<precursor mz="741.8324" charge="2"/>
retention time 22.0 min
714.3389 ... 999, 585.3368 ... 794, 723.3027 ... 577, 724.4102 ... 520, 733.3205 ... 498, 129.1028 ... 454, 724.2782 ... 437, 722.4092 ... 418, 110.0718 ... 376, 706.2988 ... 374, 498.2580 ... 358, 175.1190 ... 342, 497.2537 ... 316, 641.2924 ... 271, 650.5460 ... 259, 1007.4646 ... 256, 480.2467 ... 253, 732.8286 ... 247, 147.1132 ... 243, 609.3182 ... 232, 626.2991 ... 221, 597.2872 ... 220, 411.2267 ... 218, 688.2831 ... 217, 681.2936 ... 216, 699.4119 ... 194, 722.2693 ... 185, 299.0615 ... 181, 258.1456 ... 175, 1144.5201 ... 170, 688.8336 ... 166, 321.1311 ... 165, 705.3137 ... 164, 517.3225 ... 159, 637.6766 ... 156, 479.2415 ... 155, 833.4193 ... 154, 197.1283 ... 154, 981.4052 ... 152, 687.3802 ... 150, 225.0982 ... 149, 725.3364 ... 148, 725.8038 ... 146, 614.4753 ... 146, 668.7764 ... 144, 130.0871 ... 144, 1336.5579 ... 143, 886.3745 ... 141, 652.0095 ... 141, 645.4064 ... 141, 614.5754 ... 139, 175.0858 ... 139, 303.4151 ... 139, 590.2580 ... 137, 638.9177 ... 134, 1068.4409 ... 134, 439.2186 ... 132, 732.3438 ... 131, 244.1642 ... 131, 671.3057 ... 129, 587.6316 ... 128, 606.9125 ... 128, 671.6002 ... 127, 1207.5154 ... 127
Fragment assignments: 147.1132 (y1 +K), 439.2186 (y3 +YE), 597.2872 (y5 +SA), 833.4193 (y7 +HV), 1007.4646 (y8 +C[+71.0371]), 1144.5201 (y9 +H), 641.2924 (y10^2 +H), 886.3745 (b7), 1207.5154 (b10 +SAY), 1336.5579 (b11 +E), 668.7764 (b11^2), 129.1028 (y1-H2O), 130.0871 (y1-NH3), 258.1456 (y2-H2O), 321.1311 (b3-H2O), 732.8286 (p-H2O^2), 733.3205 (p-NH3^2), 110.0718 (immonium H)
Interpretation: SNHHC[+71.0371]HVSAYEK
Confidence in the match: 90%
PTMs: propionamide on C5
Elemental formula: C62H91N21O20S
Mass error: +2.2 ppm
Matched intensity: 27%
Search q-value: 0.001
From protein: Sentrin-specific protease 1 (SENP1, Q9P0U3)
Protein positions: 137-148
Organism: Homo sapiens
Order not shown by the fragments: S1-N2, H6-V7, S8-A9

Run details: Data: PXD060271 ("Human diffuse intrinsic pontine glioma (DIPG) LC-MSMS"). The sample derives from Homo sapiens. Proteins were digested with trypsin. The peptide ions were fragmented by HCD; the mass spectrometer was Q Exactive HF.